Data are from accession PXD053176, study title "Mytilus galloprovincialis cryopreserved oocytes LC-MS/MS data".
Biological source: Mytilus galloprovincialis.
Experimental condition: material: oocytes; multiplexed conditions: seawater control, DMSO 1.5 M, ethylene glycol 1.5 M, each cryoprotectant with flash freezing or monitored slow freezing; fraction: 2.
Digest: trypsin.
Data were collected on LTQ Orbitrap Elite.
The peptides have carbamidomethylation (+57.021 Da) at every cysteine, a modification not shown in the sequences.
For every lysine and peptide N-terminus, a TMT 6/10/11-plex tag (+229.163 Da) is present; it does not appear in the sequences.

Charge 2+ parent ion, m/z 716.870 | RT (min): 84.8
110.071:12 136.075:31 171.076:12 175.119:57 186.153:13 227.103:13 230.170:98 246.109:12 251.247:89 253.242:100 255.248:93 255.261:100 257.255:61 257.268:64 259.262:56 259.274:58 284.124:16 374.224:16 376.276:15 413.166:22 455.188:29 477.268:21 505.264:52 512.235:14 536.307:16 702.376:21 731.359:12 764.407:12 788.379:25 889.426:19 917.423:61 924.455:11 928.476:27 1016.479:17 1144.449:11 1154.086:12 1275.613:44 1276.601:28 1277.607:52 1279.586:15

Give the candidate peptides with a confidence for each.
{"GSMPEGEVIER": "99%"}

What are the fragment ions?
{"175.119": "y1", "230.170": "cleaved tag", "284.124": "int PEG", "374.224": "b2", "413.166": "int PEGE", "477.268": "a3", "505.264": "b3", "512.235": "int PEGEV", "702.376": "y6", "731.359": "b5", "788.379": "b6", "889.426": "a7", "917.423": "b7", "928.476": "y8"}

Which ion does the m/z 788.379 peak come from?
The ion observed at m/z 788.379 is b6. It represents the first 6 residues (GSMPEG), charge 1+.